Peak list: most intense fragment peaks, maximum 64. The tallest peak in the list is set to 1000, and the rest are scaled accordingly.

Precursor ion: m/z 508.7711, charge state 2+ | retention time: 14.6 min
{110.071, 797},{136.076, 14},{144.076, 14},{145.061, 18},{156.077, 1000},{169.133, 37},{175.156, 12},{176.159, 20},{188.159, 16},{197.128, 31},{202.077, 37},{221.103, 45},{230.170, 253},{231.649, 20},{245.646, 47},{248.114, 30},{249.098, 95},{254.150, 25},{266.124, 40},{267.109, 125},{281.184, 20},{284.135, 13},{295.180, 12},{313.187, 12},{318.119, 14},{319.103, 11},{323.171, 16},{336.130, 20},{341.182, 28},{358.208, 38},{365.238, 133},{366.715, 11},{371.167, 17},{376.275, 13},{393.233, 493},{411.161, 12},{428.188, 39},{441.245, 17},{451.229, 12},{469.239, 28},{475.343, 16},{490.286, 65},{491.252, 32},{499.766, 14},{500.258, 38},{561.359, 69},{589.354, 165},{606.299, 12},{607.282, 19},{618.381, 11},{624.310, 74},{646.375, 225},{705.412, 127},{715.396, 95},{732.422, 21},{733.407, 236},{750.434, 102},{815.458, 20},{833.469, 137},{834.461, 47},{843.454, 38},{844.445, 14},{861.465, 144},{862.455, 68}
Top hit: (+229.16)-YPVGSQH
Probability: 0.99
Modifications: a TMT 6/10/11-plex tag on the N-terminus; Chemical formula: C43[13C]4H70N11[15N]O13; Share of listed intensity explained: 85%; Bonds covered: 6 of 6; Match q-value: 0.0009
Annotated peaks: immonium H 110.07, immonium Y 136.08, internal GS 145.06, y1 156.08, internal PV-CO 169.13, internal PV 197.13, cleaved tag 230.17, internal PVG 254.15, y2-H2O 266.12, y2-NH3 267.11, y2 284.14, internal PVGS 341.18, a1 365.24, y3 371.17, b1 393.23, y4-NH3 411.16, y4 428.19, internal PVGSQ 469.24, b2 490.29, parent-H2O^2 499.77, parent-NH3^2 500.26, a3 561.36, b3 589.35, y6-H2O 606.30, y6-NH3 607.28, a4 618.38, y6 624.31, b4 646.38, a5 705.41, b5-H2O 715.40, b5 733.41, a6 833.47, b6-H2O 843.45, b6-NH3 844.45, b6 861.47

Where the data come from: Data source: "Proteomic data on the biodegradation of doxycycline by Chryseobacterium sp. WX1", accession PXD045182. Species: Chryseobacterium sp. P567. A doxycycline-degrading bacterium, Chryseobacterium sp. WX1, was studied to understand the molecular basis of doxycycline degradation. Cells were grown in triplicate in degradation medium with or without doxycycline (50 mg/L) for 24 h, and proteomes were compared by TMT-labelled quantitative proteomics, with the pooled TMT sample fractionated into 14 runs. Experimental condition: strain: WX1; material: cells; time: 24 h; medium: doxycycline degradation medium. Digestion was done with trypsin. Spectra were recorded on Orbitrap Exploris 480 using HCD fragmentation.